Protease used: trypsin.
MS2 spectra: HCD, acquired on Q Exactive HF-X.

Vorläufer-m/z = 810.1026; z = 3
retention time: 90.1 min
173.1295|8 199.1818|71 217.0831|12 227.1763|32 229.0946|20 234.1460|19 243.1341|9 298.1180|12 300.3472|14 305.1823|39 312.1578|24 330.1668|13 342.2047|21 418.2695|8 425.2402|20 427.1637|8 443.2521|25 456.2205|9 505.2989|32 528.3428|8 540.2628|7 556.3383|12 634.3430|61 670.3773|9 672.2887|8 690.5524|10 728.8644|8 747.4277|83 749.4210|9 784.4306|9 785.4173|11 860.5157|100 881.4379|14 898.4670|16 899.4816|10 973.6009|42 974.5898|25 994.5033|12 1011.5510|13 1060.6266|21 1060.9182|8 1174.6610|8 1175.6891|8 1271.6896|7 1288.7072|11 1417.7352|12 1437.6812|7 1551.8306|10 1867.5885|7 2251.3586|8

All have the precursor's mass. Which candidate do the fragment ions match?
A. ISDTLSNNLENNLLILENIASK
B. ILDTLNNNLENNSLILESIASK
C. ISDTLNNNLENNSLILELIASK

Choice B (ILDTLNNNLENNSLILESIASK). The matched b and y ions number 3 for A, 20 for B and 3 for C.

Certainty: very strong
Marked peaks:
y2 234.1460
y3 305.1823
y4 418.2695
y5 505.2989
y6 634.3430
y7 747.4277
y8 860.5157
y9 973.6009
y10 1060.6266
y11 1174.6610
y12 1288.7072
y13 1417.7352
b2 227.1763
b3 342.2047
b4 443.2521
b5 556.3383
b6 670.3773
b7 784.4306
b8 898.4670
b9 1011.5510
y12-NH3 1271.6896
b4-H2O 425.2402
b8-NH3 881.4379
b13-H2O 1437.6812
a2 199.1818
a5 528.3428
internal DT 217.0831
internal NN 229.0946
internal LE 243.1341
internal LDT-H2O 312.1578
internal LDT 330.1668
internal LNNN 456.2205